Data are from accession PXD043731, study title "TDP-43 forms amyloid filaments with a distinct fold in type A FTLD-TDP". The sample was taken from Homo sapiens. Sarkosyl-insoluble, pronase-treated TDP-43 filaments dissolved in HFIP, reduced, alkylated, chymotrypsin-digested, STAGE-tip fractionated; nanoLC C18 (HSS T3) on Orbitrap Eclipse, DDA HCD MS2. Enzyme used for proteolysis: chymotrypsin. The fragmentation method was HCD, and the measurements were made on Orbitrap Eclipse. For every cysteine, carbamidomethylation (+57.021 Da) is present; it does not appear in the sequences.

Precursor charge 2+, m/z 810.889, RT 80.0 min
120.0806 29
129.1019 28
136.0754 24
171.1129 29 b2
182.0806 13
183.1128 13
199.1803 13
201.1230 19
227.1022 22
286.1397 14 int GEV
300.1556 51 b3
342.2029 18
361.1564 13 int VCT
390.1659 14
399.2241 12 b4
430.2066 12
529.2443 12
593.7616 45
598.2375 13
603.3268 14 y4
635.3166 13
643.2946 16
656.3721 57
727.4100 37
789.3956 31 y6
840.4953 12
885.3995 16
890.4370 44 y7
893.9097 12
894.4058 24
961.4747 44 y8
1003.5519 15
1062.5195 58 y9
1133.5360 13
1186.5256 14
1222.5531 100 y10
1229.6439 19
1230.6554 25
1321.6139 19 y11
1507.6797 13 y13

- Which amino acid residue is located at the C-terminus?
  L/I, leucine or isoleucine.

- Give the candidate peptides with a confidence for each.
  LGEVCTATGERWEL 0.99

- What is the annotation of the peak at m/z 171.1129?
  The identity of the m/z 171.1129 peak is b2: the first 2 residues (LG), charge 1+.

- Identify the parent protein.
  Protein adenylyltransferase SelO, mitochondrial (SELENOO, Q9BVL4), residues 160 to 173.

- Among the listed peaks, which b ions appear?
  b2, b3 and b4.

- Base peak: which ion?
  The peak at m/z 1222.5531 is the ion y10, which here means the last 10 residues (CTATGERWEL), charge 1+.